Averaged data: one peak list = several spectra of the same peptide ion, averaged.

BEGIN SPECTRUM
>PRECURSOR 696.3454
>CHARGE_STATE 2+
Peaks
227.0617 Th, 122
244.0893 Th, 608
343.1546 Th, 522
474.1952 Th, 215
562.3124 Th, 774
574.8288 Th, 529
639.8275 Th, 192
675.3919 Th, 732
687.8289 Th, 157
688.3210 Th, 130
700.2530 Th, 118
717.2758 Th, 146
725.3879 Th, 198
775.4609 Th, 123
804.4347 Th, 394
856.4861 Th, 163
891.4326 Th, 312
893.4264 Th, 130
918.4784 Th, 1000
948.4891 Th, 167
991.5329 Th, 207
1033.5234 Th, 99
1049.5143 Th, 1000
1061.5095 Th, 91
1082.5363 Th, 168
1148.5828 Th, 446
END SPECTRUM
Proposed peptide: DQVMNELGSALSK
Estimated confidence: confident, 99%
Modifications: none
Theoretical neutral mass: 1390.6762 Da
Cleavages seen: 6 of 12
Fragment matches: 1049.5143: y10, 918.4784: y9, 562.3124: y6, 675.3919: y7, 244.0893: b2, 343.1546: b3, 1148.5828: y11, 804.4347: y8, 474.1952: b4, 687.8289: p-NH3²⁺, 717.2758: b6, 688.3210: p-NH3²⁺ iso1, 227.0617: b2-NH3, 700.2530: b6-NH3

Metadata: Origin (species): Zea mays. Peptide fragmentation: CID.